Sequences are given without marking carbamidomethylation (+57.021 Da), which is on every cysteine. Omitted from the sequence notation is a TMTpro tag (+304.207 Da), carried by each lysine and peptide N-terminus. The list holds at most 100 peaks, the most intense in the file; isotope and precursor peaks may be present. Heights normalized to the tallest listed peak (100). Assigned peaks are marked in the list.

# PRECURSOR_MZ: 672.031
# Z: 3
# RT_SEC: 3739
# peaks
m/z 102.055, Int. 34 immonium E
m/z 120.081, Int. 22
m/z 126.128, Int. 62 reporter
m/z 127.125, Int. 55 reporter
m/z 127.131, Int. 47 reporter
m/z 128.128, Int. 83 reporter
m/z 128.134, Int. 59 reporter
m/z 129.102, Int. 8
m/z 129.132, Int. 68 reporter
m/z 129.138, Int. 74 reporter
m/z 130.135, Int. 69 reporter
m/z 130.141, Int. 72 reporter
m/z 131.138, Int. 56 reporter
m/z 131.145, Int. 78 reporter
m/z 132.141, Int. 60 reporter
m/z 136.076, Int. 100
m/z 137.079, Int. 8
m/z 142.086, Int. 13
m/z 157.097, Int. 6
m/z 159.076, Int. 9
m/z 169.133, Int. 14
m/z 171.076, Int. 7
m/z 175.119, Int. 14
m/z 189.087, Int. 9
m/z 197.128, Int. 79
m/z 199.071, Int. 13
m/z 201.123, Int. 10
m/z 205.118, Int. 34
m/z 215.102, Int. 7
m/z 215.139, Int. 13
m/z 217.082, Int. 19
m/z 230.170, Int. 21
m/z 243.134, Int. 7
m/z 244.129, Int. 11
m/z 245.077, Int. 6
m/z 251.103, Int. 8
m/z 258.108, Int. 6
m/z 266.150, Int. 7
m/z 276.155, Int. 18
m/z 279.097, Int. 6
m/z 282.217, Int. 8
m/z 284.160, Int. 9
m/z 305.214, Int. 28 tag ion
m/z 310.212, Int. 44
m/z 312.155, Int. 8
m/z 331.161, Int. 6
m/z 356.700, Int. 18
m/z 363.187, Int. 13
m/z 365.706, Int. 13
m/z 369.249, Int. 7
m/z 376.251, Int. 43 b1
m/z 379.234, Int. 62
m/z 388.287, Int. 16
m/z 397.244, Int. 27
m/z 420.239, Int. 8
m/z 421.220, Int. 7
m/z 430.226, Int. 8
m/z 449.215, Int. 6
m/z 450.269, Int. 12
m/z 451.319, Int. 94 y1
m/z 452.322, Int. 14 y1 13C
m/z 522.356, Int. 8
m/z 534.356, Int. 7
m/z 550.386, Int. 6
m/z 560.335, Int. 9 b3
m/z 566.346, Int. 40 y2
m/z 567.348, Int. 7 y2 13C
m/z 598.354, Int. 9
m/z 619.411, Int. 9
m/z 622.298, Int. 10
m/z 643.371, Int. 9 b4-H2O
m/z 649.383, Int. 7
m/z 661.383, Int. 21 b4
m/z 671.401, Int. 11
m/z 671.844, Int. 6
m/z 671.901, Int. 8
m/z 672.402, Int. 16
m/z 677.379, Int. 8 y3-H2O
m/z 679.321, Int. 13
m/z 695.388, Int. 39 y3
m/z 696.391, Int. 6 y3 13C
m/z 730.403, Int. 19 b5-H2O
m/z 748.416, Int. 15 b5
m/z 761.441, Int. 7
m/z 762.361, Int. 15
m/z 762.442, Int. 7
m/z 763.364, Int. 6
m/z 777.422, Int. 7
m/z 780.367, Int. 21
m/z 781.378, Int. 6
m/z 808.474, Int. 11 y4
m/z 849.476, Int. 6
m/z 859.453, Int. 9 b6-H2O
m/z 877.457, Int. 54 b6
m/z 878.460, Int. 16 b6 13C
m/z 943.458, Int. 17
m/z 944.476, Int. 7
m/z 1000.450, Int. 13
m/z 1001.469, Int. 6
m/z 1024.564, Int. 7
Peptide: APSTSEISEIEDK, 99%
Modified residues: only the fixed ones
Calculated mass: 2013.0763 Da
Matched intensity: 56%
Bond coverage: 9 of 12
Precursor neutral mass: 2013.071 Da
Residues the ladder does not order: P2-S3, I7-E9
Likely interfering peptide: DSDGTYGVVDYTNYDDM[Oxidation]K (4+, m/z 671.32): y2 598.35, b3 622.30, b4 679.32, b5 780.37, b7 1000.45

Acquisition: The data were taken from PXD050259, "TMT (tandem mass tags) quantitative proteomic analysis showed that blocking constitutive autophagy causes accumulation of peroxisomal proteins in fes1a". Derived from Arabidopsis thaliana. Recorded for this sample: material: seedlings; medium: MS solid medium. Digested with trypsin. Measured on Q Exactive HF (HCD).